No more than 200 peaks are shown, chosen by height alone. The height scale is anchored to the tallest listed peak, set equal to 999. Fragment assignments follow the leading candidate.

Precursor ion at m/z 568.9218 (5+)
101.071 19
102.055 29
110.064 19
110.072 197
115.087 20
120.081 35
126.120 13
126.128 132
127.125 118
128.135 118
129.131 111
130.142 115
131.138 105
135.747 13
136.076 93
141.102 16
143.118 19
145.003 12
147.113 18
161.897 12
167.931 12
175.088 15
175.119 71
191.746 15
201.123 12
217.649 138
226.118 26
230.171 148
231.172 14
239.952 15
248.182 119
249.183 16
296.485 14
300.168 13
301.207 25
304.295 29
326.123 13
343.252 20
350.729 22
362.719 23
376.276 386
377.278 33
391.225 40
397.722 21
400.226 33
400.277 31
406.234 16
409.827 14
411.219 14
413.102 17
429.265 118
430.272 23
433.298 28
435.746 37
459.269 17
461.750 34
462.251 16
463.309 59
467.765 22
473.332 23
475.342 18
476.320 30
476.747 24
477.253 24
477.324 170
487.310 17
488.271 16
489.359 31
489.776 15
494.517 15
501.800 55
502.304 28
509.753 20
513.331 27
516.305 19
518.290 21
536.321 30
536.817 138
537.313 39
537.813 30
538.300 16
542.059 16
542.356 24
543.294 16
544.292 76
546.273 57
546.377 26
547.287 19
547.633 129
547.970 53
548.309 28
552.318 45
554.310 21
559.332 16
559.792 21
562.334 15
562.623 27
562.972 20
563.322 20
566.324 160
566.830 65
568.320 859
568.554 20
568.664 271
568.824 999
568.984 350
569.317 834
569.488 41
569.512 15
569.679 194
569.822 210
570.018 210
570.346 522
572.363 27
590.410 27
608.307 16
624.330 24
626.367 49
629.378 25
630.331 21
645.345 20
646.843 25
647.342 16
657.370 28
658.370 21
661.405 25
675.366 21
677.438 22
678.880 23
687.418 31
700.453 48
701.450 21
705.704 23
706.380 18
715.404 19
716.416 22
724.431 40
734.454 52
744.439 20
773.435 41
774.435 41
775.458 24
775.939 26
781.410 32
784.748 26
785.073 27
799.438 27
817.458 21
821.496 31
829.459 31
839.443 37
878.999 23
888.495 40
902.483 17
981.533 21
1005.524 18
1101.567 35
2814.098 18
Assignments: y1 = 376.276; y2 = 489.359; y3 = 546.377; y4 = 661.405; y13+++ = 538.300; b4 = 546.273; b5 = 645.345; b6++ = 501.800; b7++ = 566.324; b9++ = 678.880; b12++ = 829.459; b13++ = 878.999; b19+++ = 784.748; y5-H2O = 744.439; imm Q = 101.071; imm E = 102.055; imm H = 110.072; tag ion = 230.171; tag reporter = 126.120; tag reporter = 126.128; tag reporter = 127.125; tag reporter = 128.135; tag reporter = 129.131; tag reporter = 130.142; tag reporter = 131.138; tag ion M+1 = 231.172; y1 M+1 = 377.278; b6++ M+1 = 502.304; b7++ M+1 = 566.830
Ranking:
1. (+229.16)-SDGGVK(+229.16)EPQTTVVHNATDGIK(+229.16) 99%
Molecular formula: C114[13C]12H209N30[15N]3O40; Error: +2.7 ppm; Share of listed intensity explained: 21%; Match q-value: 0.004; Observed mass: 2839.573 Da; Residues whose order the peaks leave open: S1-G4, T10-V12, H14-T17

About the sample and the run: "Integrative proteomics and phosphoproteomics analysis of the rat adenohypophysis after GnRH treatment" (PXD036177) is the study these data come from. Material from Rattus norvegicus was analysed. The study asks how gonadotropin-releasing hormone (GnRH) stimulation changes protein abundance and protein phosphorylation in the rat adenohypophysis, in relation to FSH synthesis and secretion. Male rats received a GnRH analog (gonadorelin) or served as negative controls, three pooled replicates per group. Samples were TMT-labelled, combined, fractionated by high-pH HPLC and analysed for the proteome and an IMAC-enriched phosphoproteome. Recorded for this sample: material: adenohypophysis; multiplexed conditions: negative control and GnRH (gonadorelin) treated. Digestion enzyme: trypsin. Acquired on Q Exactive HF with HCD.